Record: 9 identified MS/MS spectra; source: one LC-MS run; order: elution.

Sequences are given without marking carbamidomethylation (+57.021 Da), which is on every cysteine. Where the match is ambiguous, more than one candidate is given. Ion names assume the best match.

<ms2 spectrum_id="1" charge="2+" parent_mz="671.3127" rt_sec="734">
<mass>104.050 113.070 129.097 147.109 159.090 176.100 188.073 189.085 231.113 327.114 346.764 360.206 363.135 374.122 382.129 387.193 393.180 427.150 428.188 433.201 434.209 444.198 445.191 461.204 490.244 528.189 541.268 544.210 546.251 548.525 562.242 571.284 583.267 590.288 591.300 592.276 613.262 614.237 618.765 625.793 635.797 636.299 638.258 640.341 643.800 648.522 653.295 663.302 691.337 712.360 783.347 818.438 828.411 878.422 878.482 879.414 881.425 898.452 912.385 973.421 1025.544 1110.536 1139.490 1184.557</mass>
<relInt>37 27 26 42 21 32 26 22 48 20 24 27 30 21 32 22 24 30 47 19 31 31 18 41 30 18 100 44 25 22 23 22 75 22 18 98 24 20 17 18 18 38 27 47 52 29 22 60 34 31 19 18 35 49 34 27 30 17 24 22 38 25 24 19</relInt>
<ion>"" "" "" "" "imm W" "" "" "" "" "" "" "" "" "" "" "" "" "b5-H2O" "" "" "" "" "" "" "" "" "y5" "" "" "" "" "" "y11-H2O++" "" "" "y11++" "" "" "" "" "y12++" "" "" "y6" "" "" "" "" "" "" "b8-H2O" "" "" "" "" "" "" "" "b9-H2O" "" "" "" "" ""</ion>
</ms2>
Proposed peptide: ASNGDAWVEAHGK (probable, 90%)
Bonds covered: 4 of 12 | Source protein: Stress-70 protein, mitochondrial (HSPA9, P38646) | Species: Homo sapiens | Neutral mass: 1340.611 Da | Residues the ladder does not order: N3-W7, E9-K13

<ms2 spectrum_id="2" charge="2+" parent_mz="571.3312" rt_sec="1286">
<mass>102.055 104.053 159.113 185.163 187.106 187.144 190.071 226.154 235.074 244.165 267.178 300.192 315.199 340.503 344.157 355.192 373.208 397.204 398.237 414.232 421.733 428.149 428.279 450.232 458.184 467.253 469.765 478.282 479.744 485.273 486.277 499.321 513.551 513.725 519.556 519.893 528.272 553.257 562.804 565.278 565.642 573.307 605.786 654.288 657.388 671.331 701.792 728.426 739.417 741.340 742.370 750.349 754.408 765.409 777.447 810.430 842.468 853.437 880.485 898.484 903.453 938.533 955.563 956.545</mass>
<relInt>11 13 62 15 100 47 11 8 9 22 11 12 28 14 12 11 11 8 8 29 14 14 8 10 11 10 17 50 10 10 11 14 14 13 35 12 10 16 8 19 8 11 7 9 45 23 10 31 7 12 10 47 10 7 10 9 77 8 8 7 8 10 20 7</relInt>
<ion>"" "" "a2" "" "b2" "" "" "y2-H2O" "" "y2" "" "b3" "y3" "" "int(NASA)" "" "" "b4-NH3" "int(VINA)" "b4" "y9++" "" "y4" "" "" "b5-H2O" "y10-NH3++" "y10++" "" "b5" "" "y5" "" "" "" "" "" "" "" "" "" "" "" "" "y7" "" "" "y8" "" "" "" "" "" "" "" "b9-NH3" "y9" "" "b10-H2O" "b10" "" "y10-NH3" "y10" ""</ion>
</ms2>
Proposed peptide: SVINASAAIAPK (secure, 99%)
Bonds covered: 8 of 11 | Source protein: Cytochrome P450 4F2 (CYP4F2, P78329) | Species: Homo sapiens | Neutral mass: 1140.648 Da | Residues the ladder does not order: S1-V2, S6-A7, P11-K12

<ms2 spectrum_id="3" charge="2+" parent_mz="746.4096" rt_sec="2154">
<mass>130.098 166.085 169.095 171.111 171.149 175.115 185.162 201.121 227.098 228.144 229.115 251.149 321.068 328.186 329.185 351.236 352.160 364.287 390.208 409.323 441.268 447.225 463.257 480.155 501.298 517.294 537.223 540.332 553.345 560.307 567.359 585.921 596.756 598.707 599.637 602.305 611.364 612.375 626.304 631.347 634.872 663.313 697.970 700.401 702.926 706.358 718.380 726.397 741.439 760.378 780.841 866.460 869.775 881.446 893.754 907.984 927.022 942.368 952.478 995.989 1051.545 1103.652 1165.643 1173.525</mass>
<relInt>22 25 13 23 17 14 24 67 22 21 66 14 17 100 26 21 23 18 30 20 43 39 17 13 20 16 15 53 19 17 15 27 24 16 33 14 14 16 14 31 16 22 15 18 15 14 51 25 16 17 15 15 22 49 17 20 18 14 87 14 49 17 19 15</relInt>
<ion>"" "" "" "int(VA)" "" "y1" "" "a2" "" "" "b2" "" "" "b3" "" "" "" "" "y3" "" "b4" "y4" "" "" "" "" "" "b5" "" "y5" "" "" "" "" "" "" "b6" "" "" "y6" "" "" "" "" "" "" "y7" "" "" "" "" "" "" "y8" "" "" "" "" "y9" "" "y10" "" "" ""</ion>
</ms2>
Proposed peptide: DIVLVAYSALGSQR (secure, 99%)
Bonds covered: 11 of 13 | Neutral mass: 1490.805 Da | Residues the ladder does not order: D1-I2, S12-Q13

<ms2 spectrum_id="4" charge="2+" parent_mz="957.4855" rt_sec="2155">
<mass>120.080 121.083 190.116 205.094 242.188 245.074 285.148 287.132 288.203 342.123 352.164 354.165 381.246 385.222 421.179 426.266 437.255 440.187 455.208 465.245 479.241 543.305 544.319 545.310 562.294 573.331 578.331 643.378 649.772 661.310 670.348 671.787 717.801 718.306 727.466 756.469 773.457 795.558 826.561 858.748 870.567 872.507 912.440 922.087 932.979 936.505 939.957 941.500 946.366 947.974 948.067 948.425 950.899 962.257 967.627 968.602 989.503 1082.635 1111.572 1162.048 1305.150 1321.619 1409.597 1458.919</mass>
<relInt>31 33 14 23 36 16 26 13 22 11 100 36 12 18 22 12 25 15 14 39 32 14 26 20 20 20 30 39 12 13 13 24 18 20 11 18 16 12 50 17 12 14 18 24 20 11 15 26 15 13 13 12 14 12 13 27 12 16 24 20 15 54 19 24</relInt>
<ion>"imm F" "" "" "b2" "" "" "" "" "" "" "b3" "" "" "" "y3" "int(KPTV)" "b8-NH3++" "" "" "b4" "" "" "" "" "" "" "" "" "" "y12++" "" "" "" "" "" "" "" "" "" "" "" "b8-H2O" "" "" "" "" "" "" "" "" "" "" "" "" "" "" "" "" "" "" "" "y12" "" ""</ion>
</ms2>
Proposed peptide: GFFIKPTVFGGVQDDMR (probable, 90%)
Bonds covered: 5 of 16 | Source protein: Aldehyde dehydrogenase X, mitochondrial (ALDH1B1, P30837) | Species: Homo sapiens | Neutral mass: 1912.956 Da | Residues the ladder does not order: G1-F2, P6-D14, D15-R17

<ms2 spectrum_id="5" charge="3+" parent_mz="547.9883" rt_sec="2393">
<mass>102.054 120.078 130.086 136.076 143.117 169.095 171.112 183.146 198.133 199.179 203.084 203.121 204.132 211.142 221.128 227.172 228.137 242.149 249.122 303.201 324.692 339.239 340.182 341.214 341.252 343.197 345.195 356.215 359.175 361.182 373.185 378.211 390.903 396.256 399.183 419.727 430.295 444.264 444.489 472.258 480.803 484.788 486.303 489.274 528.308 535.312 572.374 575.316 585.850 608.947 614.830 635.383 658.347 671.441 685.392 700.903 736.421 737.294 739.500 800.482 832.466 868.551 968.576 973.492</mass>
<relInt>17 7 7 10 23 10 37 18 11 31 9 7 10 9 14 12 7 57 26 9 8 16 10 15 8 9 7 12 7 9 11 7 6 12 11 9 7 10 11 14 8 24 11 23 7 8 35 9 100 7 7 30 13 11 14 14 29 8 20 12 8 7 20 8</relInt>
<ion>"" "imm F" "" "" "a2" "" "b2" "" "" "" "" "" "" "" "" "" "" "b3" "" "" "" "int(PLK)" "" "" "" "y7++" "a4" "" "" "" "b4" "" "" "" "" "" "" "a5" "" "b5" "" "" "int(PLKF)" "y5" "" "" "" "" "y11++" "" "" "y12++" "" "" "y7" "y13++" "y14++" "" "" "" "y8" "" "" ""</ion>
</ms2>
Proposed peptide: GLAMVPLKFPVGLGSR (probable, 90%)
Bonds covered: 7 of 15 | Source protein: Aldehyde oxidase (AOX1, Q06278) | Species: Homo sapiens | Neutral mass: 1640.943 Da | Residues the ladder does not order: G1-L2, P6-K8, P10-V11, G12-R16

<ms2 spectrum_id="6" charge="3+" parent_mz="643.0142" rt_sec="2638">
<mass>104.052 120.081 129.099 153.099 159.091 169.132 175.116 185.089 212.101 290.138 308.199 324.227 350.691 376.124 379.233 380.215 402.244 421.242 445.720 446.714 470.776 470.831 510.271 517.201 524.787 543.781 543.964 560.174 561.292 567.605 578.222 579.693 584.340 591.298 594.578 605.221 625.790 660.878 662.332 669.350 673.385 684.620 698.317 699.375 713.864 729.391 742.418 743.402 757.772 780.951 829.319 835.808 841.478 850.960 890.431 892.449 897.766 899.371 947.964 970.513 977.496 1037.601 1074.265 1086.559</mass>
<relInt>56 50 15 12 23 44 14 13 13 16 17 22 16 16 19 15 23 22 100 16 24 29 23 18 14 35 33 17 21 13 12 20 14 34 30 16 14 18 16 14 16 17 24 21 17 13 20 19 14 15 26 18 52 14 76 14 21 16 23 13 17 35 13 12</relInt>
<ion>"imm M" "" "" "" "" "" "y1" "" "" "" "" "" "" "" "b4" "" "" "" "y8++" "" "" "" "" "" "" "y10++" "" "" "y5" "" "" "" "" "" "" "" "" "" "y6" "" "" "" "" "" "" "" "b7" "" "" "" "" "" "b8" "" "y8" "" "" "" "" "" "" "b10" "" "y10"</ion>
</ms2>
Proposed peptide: LPAPLSYVPVPMTGLTDR (probable, 90%)
Bonds covered: 7 of 17 | Source protein: UDP-glucuronosyltransferase 2A3 (UGT2A3, Q6UWM9) | Species: Homo sapiens | Neutral mass: 1926.021 Da | Residues the ladder does not order: L1-P4, L5-Y7, P9-V10, P11-M12, G14-D17

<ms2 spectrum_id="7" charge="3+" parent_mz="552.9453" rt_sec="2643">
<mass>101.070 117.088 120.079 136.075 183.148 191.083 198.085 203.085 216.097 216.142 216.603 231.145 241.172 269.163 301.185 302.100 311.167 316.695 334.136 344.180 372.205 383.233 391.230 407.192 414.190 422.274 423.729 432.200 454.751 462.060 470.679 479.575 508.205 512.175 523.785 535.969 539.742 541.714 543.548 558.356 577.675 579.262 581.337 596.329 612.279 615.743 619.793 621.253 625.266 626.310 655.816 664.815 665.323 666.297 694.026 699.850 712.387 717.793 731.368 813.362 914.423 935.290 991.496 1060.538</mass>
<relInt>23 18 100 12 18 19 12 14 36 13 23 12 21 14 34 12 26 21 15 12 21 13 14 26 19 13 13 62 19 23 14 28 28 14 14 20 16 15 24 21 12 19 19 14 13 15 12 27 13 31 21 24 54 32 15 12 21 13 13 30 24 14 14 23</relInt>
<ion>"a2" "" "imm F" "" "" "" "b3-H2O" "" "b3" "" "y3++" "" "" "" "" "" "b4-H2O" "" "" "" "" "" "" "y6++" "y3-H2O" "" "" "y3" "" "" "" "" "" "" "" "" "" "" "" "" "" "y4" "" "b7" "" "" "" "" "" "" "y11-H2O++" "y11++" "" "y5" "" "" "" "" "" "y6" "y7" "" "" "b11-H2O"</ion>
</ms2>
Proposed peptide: GASLPLGFTFSFPCR (secure, 99%)
Bonds covered: 8 of 14 | Source protein: Hexokinase HKDC1 (HKDC1, Q2TB90) | Species: Homo sapiens | Neutral mass: 1655.814 Da | Residues the ladder does not order: G1-S3, P5-G7, P13-R15

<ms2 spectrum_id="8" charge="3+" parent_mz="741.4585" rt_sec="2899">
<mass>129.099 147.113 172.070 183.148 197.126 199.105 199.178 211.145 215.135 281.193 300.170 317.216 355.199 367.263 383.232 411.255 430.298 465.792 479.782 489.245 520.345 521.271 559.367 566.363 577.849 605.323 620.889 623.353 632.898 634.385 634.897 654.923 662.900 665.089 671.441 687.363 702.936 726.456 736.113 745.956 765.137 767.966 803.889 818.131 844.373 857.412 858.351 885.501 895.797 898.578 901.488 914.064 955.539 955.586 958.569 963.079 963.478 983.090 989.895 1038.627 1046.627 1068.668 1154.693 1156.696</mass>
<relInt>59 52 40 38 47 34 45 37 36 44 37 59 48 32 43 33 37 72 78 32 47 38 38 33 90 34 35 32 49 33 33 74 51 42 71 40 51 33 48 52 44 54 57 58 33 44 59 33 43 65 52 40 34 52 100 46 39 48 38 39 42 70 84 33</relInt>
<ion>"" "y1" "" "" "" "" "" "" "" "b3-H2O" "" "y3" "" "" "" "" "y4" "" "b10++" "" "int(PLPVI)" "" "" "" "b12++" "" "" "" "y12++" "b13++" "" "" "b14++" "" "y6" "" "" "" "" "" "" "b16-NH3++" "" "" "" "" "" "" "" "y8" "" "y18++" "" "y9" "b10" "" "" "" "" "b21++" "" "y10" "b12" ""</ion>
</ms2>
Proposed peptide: GKLPPGPTPLPVIGNILQIGIK (probable, 90%)
Bonds covered: 9 of 21 | Source protein: Cytochrome P450 2C9 (CYP2C9, P11712) | Species: Homo sapiens | Neutral mass: 2221.354 Da | Residues the ladder does not order: G1-P4, P5-L10, P11-V12, N15-I16, L17-Q18, G20-I21

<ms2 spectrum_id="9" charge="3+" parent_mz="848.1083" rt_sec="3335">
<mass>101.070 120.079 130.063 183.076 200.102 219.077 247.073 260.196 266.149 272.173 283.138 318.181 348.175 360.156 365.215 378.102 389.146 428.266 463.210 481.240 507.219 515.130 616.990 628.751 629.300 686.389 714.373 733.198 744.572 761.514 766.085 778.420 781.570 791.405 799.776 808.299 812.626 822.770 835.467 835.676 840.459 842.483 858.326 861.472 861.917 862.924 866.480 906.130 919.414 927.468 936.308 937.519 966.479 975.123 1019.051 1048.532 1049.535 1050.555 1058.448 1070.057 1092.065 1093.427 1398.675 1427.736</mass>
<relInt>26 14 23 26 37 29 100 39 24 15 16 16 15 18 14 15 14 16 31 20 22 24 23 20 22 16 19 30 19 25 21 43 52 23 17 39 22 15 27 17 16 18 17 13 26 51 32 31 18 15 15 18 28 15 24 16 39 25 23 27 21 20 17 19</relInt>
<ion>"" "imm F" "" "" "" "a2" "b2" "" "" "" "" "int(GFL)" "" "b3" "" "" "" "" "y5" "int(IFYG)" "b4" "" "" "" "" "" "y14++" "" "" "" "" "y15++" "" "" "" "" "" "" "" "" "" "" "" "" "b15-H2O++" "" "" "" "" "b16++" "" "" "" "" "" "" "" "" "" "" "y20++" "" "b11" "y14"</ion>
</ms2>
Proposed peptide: DMIFYGFLKPWLGDGLLLSGGDK (probable, 90%)
Bonds covered: 8 of 22 | Source protein: Cytochrome P450 4F11 (CYP4F11, Q9HBI6) | Species: Homo sapiens | Neutral mass: 2541.303 Da | Residues the ladder does not order: D1-M2, Y5-L8, P10-W11, L12-L16, S19-K23

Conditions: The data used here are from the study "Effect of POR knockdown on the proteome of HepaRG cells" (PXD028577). Source organism: Homo sapiens. Proteomic effects of CRISPR/Cas9-mediated POR knockdown in the human hepatic cell line HepaRG were studied. Two independent POR knockdown lines were compared with a vector control line using label-free LC-MS/MS, with three biological replicates each. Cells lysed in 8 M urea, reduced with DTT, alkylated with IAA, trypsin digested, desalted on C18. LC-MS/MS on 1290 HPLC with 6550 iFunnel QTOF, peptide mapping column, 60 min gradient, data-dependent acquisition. The sample: strain: HepaRG; material: differentiated HepaRG cells; genotype: vector control. Proteins were digested with trypsin. The mass spectrometer was 6550 iFunnel Q-TOF LC/MS.